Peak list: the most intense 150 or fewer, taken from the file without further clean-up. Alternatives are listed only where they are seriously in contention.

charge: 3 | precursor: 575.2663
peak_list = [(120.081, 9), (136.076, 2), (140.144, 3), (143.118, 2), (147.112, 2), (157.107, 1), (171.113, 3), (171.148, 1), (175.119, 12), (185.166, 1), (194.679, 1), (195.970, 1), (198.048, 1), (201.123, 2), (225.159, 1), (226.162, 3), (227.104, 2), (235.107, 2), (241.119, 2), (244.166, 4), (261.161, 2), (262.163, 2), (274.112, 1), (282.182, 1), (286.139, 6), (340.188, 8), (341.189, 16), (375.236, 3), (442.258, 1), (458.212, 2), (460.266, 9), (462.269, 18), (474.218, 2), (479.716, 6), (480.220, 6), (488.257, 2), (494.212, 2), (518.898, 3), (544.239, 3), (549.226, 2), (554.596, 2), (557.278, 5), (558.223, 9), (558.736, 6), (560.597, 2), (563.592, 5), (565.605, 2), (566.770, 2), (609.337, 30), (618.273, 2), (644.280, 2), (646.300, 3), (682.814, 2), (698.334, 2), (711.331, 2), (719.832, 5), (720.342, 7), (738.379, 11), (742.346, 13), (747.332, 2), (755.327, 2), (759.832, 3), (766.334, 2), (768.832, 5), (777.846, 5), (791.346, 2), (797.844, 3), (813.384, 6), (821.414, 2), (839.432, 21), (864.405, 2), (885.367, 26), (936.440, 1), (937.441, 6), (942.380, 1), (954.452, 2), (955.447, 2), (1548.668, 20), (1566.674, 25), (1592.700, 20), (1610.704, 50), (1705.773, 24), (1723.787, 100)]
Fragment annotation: precursor = 1723.787 | y14 = 1610.704 | y5 = 609.337 | b8 = 885.367 | y7 = 839.432 | y14-H2O = 1592.700 | y4 = 462.269 | y1 = 175.119 | y6 = 738.379 | F immonium = 120.081 | y12^3 = 480.220 | b3 = 286.139 | y13-NH3^2 = 768.832 | y12^2 = 719.832 | b2 = 171.113 | y9-H2O^2 = 544.239 | y3 = 375.236 | y11^2 = 646.300 | y7-H2O = 821.414 | a2 = 143.118 | y1-H2O = 157.107
Likeliest peptide: LGDFSVIDTEFSSIR + a calcium ion in place of two protons (+37.947 Da) (site open)
ID confidence: very likely
Lower-ranked matches: none in contention
Observed mass: 1722.777 Da

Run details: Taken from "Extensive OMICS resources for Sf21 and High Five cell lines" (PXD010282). Species listed for the study: Spodoptera frugiperda and Trichoplusia ni. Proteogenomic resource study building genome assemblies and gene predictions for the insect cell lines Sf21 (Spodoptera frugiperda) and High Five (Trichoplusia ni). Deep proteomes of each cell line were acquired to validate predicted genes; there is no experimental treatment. The sample: strain: High Five; material: cells; extract: tryptic peptides, high pH reversed-phase prefractionated; method: MaxQuant Andromeda peak list, HCD FTMS. The sample was digested using trypsin. Multiply charged fragments may be listed at their singly charged m/z, since the data were charge-deconvoluted.